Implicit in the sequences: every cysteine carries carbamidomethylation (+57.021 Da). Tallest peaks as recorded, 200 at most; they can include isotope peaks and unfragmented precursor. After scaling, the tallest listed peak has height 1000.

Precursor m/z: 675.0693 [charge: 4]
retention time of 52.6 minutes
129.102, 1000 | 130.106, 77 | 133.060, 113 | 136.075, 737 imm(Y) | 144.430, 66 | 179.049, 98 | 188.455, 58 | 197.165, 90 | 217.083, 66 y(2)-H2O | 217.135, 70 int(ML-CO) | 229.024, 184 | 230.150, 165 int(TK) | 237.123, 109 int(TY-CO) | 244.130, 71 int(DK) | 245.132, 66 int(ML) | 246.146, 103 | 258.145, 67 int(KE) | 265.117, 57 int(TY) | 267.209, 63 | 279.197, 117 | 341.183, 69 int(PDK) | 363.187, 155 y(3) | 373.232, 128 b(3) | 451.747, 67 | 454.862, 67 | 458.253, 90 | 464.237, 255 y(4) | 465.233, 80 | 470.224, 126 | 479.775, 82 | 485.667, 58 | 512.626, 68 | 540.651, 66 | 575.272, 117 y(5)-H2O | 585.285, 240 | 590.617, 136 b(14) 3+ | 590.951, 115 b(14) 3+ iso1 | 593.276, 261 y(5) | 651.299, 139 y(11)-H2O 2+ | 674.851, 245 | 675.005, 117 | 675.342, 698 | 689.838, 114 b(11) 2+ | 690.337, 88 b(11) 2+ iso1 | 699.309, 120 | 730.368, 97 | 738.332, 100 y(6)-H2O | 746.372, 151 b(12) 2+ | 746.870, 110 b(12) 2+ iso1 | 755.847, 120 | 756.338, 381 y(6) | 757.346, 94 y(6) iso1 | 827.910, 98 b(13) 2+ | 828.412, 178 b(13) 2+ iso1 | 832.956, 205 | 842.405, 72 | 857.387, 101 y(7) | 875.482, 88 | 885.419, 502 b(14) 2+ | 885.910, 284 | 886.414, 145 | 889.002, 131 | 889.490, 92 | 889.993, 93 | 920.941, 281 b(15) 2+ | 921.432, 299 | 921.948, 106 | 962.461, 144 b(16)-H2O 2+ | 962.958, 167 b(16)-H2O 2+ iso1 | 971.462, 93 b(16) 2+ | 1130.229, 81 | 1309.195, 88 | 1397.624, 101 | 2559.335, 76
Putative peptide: KMLPDKDCRYALYDATYETKES [90%]
PTMs: only the fixed ones
Elemental formula: C117H181N29O40S2
Share of listed intensity explained: 47%
Protein match: Cofilin-1 (CFL1, P23528)
Protein positions: 73-94
Taxon: Homo sapiens
Measured neutral mass: 2696.248 Da

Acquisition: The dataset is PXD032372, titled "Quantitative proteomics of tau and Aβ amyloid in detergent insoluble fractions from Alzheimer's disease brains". Organism of origin: Homo sapiens. Recorded for this sample: material: frontal cortex; clinical group: Alzheimer's disease. Proteins were subjected to digestion with Lys-N. For these measurements the instrument was Orbitrap Eclipse and fragmentation was done by HCD.